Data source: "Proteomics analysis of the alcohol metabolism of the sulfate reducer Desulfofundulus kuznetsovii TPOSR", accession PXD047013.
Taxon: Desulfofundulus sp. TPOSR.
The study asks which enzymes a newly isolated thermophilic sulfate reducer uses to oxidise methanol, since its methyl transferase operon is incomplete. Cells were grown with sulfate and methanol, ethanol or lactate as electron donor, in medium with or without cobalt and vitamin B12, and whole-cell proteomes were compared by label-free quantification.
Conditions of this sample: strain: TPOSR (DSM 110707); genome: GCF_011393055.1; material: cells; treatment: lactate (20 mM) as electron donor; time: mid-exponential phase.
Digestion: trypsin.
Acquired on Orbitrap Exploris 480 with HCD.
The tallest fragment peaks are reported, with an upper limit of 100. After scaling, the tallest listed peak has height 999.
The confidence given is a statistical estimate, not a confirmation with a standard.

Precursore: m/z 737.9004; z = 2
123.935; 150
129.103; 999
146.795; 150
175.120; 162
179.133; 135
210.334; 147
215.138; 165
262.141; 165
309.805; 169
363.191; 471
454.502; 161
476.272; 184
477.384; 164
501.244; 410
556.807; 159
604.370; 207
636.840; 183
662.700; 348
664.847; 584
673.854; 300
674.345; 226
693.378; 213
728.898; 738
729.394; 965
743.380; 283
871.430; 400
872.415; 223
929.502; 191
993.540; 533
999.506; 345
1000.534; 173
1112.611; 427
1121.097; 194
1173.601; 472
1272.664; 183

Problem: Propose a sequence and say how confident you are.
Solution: RTQDEIQKLTDK 0.99

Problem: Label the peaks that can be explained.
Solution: 129.103 (y1-H2O), 215.138 (int. LT), 262.141 (y2), 363.191 (y3), 476.272 (y4), 501.244 (b4), 556.807 (b9^2), 604.370 (y5), 664.847 (b11^2), 728.898 (p-H2O^2), 729.394 (p-H2O^2 isotope), 871.430 (b7), 1112.611 (b9)

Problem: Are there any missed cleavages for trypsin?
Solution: Yes: after R1 and K8 (2 in all).

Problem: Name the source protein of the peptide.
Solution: Ribosome-recycling factor (frr, A0A1M6B384, Desulfofundulus thermosubterraneus), residues 156 to 167.

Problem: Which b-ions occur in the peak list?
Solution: b4, b7, b9 and b11.